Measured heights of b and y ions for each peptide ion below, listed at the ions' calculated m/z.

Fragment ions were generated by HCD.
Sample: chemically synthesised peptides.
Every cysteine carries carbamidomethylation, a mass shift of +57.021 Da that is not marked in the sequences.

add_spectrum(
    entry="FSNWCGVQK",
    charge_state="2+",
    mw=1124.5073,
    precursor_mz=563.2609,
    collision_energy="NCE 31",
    m_z=np.array([147.113, 235.108, 275.171, 349.151, 374.240, 389.189, 431.261, 446.211, 489.727, 535.230, 591.292, 777.371, 851.350, 891.414, 978.446]),
    i=np.array([26, 41, 25, 16, 6, 5, 51, 5, 3, 5, 100, 84, 1, 91, 79]),
    annotation=["y1", "b2", "y2", "b3", "y3", "y6²⁺", "y4", "y7²⁺", "y8²⁺", "b4", "y5", "y6", "b7", "y7", "y8"]
)

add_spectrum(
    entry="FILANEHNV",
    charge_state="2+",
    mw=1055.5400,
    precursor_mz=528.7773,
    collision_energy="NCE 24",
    m_z=np.array([261.160, 369.188, 374.244, 398.701, 445.281, 455.243, 498.231, 612.274, 683.311, 796.395, 909.479]),
    i=np.array([45, 4, 9, 11, 2, 2, 2, 13, 32, 100, 4]),
    annotation=["b2", "y3", "b3", "y7²⁺", "b4", "y8²⁺", "y4", "y5", "y6", "y7", "y8"]
)

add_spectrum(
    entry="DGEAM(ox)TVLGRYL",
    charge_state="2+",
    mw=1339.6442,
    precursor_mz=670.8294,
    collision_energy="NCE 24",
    m_z=np.array([132.102, 173.056, 295.165, 302.098, 373.135, 451.266, 484.765, 508.288, 520.171, 520.284, 523.750, 584.805, 605.282, 613.316, 621.218, 621.372, 720.287, 720.440, 821.488, 833.371, 890.392, 968.523, 1039.560, 1046.494]),
    i=np.array([6, 7, 23, 31, 22, 12, 7, 100, 22, 14, 28, 3, 20, 1, 11, 94, 17, 30, 52, 17, 2, 25, 17, 15]),
    annotation=["y1", "b2", "y2", "b3", "b4", "y3", "y8²⁺", "y4", "b5", "y9²⁺", "b10²⁺", "y10²⁺", "b11²⁺", "y11²⁺", "b6", "y5", "b7", "y6", "y7", "b8", "b9", "y8", "y9", "b10"]
)

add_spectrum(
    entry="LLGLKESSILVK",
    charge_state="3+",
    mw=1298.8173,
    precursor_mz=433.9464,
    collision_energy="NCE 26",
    m_z=np.array([147.113, 227.175, 246.181, 284.197, 359.265, 452.279, 472.349, 508.821, 537.332, 559.381, 593.874, 646.413, 775.456, 828.483, 903.551, 941.567]),
    i=np.array([12, 13, 9, 2, 6, 25, 2, 5, 100, 3, 57, 12, 23, 10, 9, 5]),
    annotation=["y1", "b2", "y2", "b3", "y3", "y8²⁺", "y4", "y9²⁺", "y10²⁺", "y5", "y11²⁺", "y6", "y7", "b8", "y8", "b9"]
)

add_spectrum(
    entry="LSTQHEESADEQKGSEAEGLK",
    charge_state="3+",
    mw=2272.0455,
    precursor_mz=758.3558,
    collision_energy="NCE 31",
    m_z=np.array([147.113, 201.123, 260.197, 317.218, 446.261, 459.748, 517.298, 523.777, 549.739, 567.289, 588.299, 614.260, 645.812, 696.331, 724.847, 733.373, 789.368, 790.394, 825.374, 853.889, 878.885, 912.406, 914.403, 918.489, 922.419, 983.443, 986.448, 1007.435, 1036.972, 1046.548, 1080.488, 1098.470, 1175.590, 1227.512, 1355.571]),
    i=np.array([23, 13, 4, 26, 6, 19, 13, 6, 9, 13, 11, 2, 6, 11, 15, 11, 15, 100, 13, 36, 6, 6, 9, 34, 77, 9, 9, 11, 11, 6, 9, 28, 2, 21, 15]),
    annotation=["y1", "b2", "y2", "y3", "y4", "y9²⁺", "y5", "y10²⁺", "b10²⁺", "b5", "y11²⁺", "b11²⁺", "y12²⁺", "b6", "y14²⁺", "y7", "y15²⁺", "y8", "b7", "y16²⁺", "b16²⁺", "b8", "b17²⁺", "y9", "y17²⁺", "b9", "y18²⁺", "b19²⁺", "y19²⁺", "y10", "y20²⁺", "b10", "y11", "b11", "b12"]
)

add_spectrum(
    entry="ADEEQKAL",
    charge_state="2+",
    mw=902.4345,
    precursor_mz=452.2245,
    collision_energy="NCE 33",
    m_z=np.array([132.102, 187.071, 203.139, 316.114, 331.234, 445.157, 459.293, 573.215, 588.335, 701.310, 717.378, 772.347, 832.405]),
    i=np.array([59, 100, 26, 18, 63, 10, 23, 12, 29, 35, 34, 25, 21]),
    annotation=["y1", "b2", "y2", "b3", "y3", "b4", "y4", "b5", "y5", "b6", "y6", "b7", "y7"]
)

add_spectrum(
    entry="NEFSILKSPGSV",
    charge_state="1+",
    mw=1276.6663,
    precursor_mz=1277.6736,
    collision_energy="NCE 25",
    m_z=np.array([244.093, 359.193, 446.225, 478.193, 574.320, 591.277, 687.404, 704.361, 832.456, 887.520, 919.488, 1160.595]),
    i=np.array([3, 5, 4, 8, 21, 13, 11, 21, 15, 5, 100, 4]),
    annotation=["b2", "y4", "y5", "b4", "y6", "b5", "y7", "b6", "b7", "y9", "b8", "b11"]
)

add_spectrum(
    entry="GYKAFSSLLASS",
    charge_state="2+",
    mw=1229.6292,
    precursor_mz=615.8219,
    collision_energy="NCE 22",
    m_z=np.array([106.050, 193.082, 264.119, 349.187, 377.203, 420.224, 427.724, 484.266, 490.287, 505.779, 519.785, 563.301, 567.293, 577.319, 654.325, 664.351, 741.357, 854.441, 967.525, 1010.552, 1038.562]),
    i=np.array([8, 100, 42, 8, 22, 13, 11, 58, 7, 21, 86, 58, 32, 7, 19, 16, 12, 48, 68, 7, 76]),
    annotation=["y1", "y2", "y3", "b3", "y4", "b4", "b8²⁺", "b9²⁺", "y5", "y10²⁺", "b10²⁺", "b11²⁺", "b5", "y6", "b6", "y7", "b7", "b8", "b9", "y10", "b10"]
)

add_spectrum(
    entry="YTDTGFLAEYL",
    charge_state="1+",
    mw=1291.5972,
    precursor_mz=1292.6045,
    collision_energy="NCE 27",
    m_z=np.array([132.102, 265.118, 295.165, 380.145, 424.208, 481.193, 495.245, 538.214, 608.329, 685.283, 755.397, 798.367, 812.419, 869.404, 913.467, 998.447, 1161.510]),
    i=np.array([4, 10, 17, 18, 8, 16, 7, 22, 18, 88, 7, 87, 3, 74, 5, 100, 35]),
    annotation=["y1", "b2", "y2", "b3", "y3", "b4", "y4", "b5", "y5", "b6", "y6", "b7", "y7", "b8", "y8", "b9", "b10"]
)

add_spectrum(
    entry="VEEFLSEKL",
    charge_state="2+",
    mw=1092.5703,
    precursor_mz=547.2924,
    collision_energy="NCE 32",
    m_z=np.array([132.102, 229.118, 260.197, 358.161, 368.716, 389.239, 476.271, 505.229, 589.356, 736.424, 865.467, 994.509]),
    i=np.array([11, 100, 46, 27, 5, 14, 68, 5, 39, 42, 86, 45]),
    annotation=["y1", "b2", "y2", "b3", "y6²⁺", "y3", "y4", "b4", "y5", "y6", "y7", "y8"]
)